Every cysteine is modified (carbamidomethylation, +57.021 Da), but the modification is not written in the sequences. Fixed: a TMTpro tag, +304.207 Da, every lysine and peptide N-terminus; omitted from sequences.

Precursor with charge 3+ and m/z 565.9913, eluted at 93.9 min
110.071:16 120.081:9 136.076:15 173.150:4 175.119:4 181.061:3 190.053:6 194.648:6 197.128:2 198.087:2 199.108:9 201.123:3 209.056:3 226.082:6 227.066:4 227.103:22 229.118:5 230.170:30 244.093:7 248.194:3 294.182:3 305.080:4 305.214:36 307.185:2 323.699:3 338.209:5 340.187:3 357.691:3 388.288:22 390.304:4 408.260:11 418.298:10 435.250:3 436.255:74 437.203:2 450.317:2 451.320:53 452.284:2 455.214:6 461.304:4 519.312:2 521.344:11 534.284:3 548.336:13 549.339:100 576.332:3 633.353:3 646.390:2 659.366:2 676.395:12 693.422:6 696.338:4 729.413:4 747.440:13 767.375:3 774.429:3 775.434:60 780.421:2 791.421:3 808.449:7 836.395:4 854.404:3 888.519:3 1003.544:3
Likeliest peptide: MLPEIDQNK (very high, 99%)
Modifications: only the fixed ones | Elemental formula: C62[13C]14H128N14[15N]4O22S | Theoretical neutral mass: 1694.9522 Da | Precursor mass error: -0.1 ppm | Intensity explained: 68% | Bond coverage: 7 of 8 | Protein: Eukaryotic translation initiation factor 4 gamma 2 (EIF4G2, P78344) | Position in protein: 704-712 | Taxon: Homo sapiens | Precursor neutral mass: 1694.952 Da | Order not shown by the fragments: Q7-N8
Fragment assignments: [(549.339, "b2"), (436.255, "b1"), (775.434, "b4"), (451.320, "y1"), (305.214, "whole tag"), (227.103, "int(PE)"), (747.440, "a4"), (548.336, "y2-NH3"), (676.395, "y3-NH3"), (408.260, "a1"), (521.344, "a2"), (199.108, "int(PE-CO)"), (808.449, "y4"), (244.093, "int(DQ)"), (455.214, "int(PEID)"), (693.422, "y3"), (229.118, "int(ID)"), (340.187, "int(LPE)"), (888.519, "b5"), (791.421, "y4-NH3"), (1003.544, "b6"), (201.123, "int(ID-CO)"), (646.390, "b3")]

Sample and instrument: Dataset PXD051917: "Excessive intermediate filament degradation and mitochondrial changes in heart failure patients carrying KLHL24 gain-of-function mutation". The sample is from Homo sapiens. Enzyme: trypsin. Mass spectrometer Orbitrap Exploris 480, fragmentation HCD.